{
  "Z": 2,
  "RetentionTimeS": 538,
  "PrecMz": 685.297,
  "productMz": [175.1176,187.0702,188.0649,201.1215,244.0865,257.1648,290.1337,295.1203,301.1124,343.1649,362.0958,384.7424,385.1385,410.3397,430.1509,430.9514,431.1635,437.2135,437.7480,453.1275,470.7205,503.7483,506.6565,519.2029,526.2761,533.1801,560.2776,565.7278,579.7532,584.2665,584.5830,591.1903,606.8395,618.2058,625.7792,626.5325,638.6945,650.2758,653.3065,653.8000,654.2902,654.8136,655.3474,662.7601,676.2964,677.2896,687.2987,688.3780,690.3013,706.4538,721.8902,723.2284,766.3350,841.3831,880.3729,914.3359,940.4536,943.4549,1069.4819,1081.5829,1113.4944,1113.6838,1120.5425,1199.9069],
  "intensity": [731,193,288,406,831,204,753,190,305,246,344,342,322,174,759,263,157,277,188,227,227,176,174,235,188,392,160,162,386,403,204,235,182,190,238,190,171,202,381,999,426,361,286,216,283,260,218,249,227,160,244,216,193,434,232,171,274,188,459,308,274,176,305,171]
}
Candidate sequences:
1) ADNEVM[Oxidation]EKFDR	99%
Theoretical neutral mass: 1368.5980 Da
Neutral mass: 1368.579 Da
Order taken from the database: A1-D2, M6-K8, F9-D10
Interpreted peaks: y1 175.1176, b2 187.0702, b3 301.1124, b4 430.1509, y3 437.2135, y7++ 470.7205, precursor-CH4SO++ 653.3065, precursor-H2O++ 676.2964, y6 841.3831, y7 940.4536, y8 1069.4819

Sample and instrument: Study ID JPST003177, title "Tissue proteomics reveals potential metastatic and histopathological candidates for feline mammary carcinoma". The study profiles the tissue proteome of feline mammary carcinoma to find candidate markers of metastasis and of histological grade and type. Tumour tissues from cats with metastatic and non-metastatic carcinoma, of various grades and types, were analysed by shotgun LC-MS/MS, with control tissues for comparison. Most samples were injected several times. The digesting enzyme was trypsin.